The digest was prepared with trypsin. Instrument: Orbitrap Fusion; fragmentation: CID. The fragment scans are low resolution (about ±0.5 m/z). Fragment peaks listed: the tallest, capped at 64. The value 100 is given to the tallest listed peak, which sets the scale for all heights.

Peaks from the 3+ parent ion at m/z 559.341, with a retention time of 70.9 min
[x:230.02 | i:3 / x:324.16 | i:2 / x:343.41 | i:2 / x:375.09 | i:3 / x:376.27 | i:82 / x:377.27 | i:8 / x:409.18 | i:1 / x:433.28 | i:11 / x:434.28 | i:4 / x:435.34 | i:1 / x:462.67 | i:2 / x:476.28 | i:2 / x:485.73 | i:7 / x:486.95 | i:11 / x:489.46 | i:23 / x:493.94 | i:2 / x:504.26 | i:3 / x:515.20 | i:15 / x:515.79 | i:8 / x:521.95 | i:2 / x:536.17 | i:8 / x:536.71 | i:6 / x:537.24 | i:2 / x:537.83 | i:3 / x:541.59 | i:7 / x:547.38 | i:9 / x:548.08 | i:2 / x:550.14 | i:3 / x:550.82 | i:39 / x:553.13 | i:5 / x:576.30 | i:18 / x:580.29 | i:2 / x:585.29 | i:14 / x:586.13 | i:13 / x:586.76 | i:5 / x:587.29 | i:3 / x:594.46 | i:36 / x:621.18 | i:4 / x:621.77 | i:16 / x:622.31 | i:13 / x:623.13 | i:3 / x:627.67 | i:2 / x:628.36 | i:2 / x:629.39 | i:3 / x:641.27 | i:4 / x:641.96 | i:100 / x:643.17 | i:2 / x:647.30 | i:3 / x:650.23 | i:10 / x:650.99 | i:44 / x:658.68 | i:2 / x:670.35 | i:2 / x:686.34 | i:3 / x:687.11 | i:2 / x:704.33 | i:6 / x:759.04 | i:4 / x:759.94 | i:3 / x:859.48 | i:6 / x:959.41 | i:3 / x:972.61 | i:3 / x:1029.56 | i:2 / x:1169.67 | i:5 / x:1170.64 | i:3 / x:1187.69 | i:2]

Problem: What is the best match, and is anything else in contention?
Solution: [TMT6plex]-LGSIGSDLGASIK[TMT6plex], probability 0.99

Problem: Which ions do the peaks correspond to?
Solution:
y1: 376.27
y1 13C: 377.27
b8^2: 486.95
y2: 489.46
b9^2: 515.20
b10^2: 550.82
y3: 576.30
b11-18^2: 585.29
b11^2: 594.46
b12-18^2: 641.96
y4: 647.30
b12^2: 650.99
y5-18: 686.34
y5: 704.33
b7: 859.48
b8: 972.61
b9: 1029.56
b11-18: 1169.67
b11-18 13C: 1170.64
b11: 1187.69

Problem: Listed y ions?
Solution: y1, y2, y3, y4 and y5.

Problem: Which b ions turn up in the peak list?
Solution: b7, b8, b9, b10, b11 and b12.

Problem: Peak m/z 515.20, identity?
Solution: m/z 515.20 is assigned as b9^2, that is, the first 9 residues (LGSIGSDLG), charge 2+.